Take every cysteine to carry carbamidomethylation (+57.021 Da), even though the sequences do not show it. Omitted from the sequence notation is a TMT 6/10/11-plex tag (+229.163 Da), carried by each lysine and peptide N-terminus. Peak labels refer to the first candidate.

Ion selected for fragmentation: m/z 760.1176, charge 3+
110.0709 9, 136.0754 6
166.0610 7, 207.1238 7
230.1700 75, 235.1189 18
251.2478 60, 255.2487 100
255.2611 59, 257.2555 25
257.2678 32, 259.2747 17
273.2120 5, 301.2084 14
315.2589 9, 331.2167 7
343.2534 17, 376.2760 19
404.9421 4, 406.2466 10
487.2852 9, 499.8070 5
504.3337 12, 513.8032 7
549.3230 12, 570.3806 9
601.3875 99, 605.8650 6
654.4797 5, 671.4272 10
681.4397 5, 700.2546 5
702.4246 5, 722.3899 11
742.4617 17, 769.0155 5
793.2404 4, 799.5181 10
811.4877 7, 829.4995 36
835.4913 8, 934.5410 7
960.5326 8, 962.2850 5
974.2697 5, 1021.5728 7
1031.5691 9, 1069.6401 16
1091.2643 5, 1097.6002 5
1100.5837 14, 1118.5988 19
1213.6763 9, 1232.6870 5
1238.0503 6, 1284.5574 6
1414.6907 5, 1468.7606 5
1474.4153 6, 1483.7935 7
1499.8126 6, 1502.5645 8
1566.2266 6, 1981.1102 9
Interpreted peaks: y1 +K (376.28) | y2 +Q (504.33) | y3 +P (601.39) | y5 +PH (835.49) | b1 +I (343.25) | b3 +IN (570.38) | b4 +T (671.43) | b5 +A (742.46) | b6 +S (829.50) | b7 +M (960.53) | b8 +A (1031.57) | b9 +S (1118.60) | b6-H2O (811.49) | b9-H2O (1100.58) | b10-H2O (1213.68) | a1 (315.26) | immonium H (110.07) | cleaved tag (230.17)
Possible sequences:
1. IINTASMASLIVPHPQK - 0.99
Modified residues: only the fixed ones
Formula: C97[13C]8H178N24[15N]2O27S
Explained intensity: 40%
Cleavages seen: 12 of 16
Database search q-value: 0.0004
Precursor neutral mass: 2277.331 Da
Order taken from the database: I2-N3, L10-V12, P13-H14

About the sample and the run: organism=Cyprinodon variegatus. The study asks how the synthetic estrogen ethinyl estradiol changes the liver proteome of adult male sheepshead minnow. Fish were exposed to 100 ng/L ethinyl estradiol or a DMSO solvent control for 7 days. Five pools per treatment, each of three fish, were labelled in one TMT10-plex set and split into 8 fractions. Sample details: run type: fraction series; material: liver; sex: male; TMT mix: 5 ethinyl estradiol 100 ng/L pools and 5 solvent control (DMSO) pools; time: 7 days exposure. Digestion protease: trypsin. MS/MS acquired on LTQ Orbitrap Elite.